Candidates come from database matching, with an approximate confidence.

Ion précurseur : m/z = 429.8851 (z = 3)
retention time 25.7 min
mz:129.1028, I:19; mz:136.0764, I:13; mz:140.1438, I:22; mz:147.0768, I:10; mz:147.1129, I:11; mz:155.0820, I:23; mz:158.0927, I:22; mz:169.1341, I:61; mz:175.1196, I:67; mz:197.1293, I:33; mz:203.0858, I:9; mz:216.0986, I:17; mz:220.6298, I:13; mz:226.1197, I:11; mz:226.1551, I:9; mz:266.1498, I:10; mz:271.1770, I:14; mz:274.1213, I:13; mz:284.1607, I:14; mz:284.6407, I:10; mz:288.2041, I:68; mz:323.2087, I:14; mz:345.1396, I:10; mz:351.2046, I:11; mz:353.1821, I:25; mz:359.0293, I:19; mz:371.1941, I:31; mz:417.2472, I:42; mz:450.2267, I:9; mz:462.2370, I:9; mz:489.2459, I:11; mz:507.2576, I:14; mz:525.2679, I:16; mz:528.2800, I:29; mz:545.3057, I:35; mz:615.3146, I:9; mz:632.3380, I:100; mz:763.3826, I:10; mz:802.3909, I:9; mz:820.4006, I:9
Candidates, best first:
1. PVSSPGMSQELR [almost certain]
Modifications: none
Calculated monoisotopic mass: 1286.6289 Da
Intensity explained: 76%
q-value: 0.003
Protein: Transcriptional coactivator YAP1 (YAP1, P46937)
Residues: 364-375
Species: Homo sapiens
Observed mass: 1286.633 Da
Order not shown by the fragments: P1-V2
Peak annotations:
internal PG 155.0820
y1-NH3 158.0927
a2 169.1341
y1 175.1196
b2 197.1293
internal SQ 216.0986
b3-H2O 266.1498
y2-NH3 271.1770
b3 284.1607
y2 288.2041
internal SQE 345.1396
b4-H2O 353.1821
b4 371.1941
y3 417.2472
b6-H2O 507.2576
b6 525.2679
y4-NH3 528.2800
y4 545.3057
y5-NH3 615.3146
y5 632.3380
y6 763.3826
y7-H2O 802.3909
y7 820.4006

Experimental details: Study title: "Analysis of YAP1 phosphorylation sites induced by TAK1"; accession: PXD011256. Sample: Homo sapiens. Enzymatic digestion was performed using trypsin. Mass spectrometer LTQ Orbitrap Elite, fragmentation HCD.